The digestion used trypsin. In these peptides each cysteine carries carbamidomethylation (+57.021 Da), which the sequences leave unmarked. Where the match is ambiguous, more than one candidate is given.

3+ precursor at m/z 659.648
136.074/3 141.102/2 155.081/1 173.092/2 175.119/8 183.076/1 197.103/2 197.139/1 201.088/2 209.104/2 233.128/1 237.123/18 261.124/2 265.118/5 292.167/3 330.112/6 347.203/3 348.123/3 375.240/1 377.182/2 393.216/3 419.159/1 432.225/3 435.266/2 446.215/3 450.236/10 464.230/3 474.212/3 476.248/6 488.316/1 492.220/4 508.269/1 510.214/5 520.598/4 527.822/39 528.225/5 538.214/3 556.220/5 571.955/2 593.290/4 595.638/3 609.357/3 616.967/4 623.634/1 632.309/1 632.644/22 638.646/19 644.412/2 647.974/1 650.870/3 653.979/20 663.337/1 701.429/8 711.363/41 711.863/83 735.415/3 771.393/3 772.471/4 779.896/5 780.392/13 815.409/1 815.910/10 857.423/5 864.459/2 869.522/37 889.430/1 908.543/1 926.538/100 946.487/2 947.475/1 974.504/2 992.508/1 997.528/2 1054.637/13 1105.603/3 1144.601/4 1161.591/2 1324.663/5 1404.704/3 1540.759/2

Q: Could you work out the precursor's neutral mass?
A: 1975.922 Da, from (m/z − 1.00728) × 3.

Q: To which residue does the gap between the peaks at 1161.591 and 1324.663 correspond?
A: The observed gap, 163.072, agrees with the residue mass of tyrosine (Y), 163.063.

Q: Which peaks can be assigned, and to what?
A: 136.074 is Imm-Y | 173.092 is a2 | 175.119 is y1 | 183.076 is b2-H2O | 201.088 is b2 | 330.112 is b3-H2O | 347.203 is y3 | 348.123 is b3 | 419.159 is b4 | 476.248 is y4 | 492.220 is b5-CH4SO | 528.225 is a5 | 538.214 is b5-H2O | 556.220 is b5 | 653.979 is precursor-NH3+++ | 711.363 is y12++ | 779.896 is y13++ | 815.409 is y14++ | 1161.591 is y10 | 1324.663 is y11 | 1404.704 is y12-NH3 | 1540.759 is y13-H2O

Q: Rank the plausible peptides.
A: EAM[+15.9949]AHPYFAPVRDEATR (prob. 0.99)
Probably mixed in: TYKGPAGGVITVR [z=2] - 265.118 is b2 | 393.216 is b3 | 450.236 is b4 | 488.316 is y4 | 644.412 is y6 | 701.429 is y7 | 772.471 is y8 | 869.522 is y9 | 926.538 is y10 | 1054.637 is y11